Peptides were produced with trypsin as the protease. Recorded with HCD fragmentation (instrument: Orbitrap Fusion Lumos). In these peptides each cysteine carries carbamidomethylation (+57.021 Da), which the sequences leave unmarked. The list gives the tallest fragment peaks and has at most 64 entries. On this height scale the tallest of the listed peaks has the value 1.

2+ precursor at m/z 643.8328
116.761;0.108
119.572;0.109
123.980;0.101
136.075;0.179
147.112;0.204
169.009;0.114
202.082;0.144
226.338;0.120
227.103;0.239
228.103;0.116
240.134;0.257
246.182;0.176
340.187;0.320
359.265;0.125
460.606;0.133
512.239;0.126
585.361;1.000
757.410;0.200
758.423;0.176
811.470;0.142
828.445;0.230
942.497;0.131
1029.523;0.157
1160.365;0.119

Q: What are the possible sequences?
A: GSLSNAGDPEIVK
Conf.: very strong

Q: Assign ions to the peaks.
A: 147.112 -> y1, 246.182 -> y2, 359.265 -> y3, 585.361 -> y5, 757.410 -> y7, 828.445 -> y8, 942.497 -> y9, 1029.523 -> y10, 240.134 -> b3-H2O, 202.082 -> int(SN), 227.103 -> int(PE), 340.187 -> int(PEI)

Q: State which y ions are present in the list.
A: y1, y2, y3, y5, y7, y8, y9 and y10.

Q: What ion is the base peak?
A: m/z 585.361 is y5: the last 5 residues (PEIVK), charge 1+.